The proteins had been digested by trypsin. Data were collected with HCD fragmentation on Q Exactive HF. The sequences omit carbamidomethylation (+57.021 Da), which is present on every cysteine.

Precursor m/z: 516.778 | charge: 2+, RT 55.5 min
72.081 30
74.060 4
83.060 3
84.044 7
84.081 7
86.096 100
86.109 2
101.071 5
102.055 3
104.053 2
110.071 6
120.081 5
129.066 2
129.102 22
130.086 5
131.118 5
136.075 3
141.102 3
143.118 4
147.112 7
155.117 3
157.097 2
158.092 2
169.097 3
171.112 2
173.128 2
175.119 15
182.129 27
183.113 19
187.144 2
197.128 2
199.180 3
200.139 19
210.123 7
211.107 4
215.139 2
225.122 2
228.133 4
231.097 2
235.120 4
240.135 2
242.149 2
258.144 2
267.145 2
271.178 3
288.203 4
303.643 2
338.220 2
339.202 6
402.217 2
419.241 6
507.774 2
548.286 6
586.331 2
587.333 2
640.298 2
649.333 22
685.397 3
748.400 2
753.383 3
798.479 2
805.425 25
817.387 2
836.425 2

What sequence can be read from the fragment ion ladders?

Precursor m/z = 516.778, charge = 2+, neutral mass = 1031.541 Da.

Series: y; read from: C-terminus; start: water plus a proton (19.018):
y1 175.119: +156.101 = R
y2 288.203: +113.084 = L/I
y3 419.241: +131.038 = M
y4 548.286: +129.045 = E
y5 649.333: +101.047 = T
y6 748.400: +99.067 = V
y7 805.425: +57.025 = G
Remaining mass between the last y ion and MH+: 227.12 = a gap, perhaps A + R, or L/I + N, or Q + V

That gives [227.12 Da]GVTEMLR; these steps do not settle the rest. Mass does not tell L from I, so L stands for either.

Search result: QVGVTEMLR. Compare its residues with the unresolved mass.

The gap of 227.12 is QV, calculated 227.127.
Its calculated mass is 1031.543 Da, and the precursor gives 1031.541.

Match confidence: 0.99
Fragment matches: 72.081 -> imm. V, 74.060 -> imm. T, 84.044 -> imm. E-H2O, 86.096 -> imm. L/I, 101.071 -> a1, 102.055 -> imm. E, 104.053 -> imm. M, 129.102 -> int VG-CO, 157.097 -> int VG, 158.092 -> y1-NH3, 175.119 -> y1, 200.139 -> a2, 210.123 -> b2-H2O, 211.107 -> b2-NH3, 228.133 -> b2, 231.097 -> int TE, 240.135 -> int GVT-H2O, 258.144 -> int GVT, 267.145 -> b3-H2O, 271.178 -> y2-NH3, 288.203 -> y2, 402.217 -> y3-NH3, 419.241 -> y3, 507.774 -> precursor-H2O(2+), 548.286 -> y4, 649.333 -> y5, 748.400 -> y6, 805.425 -> y7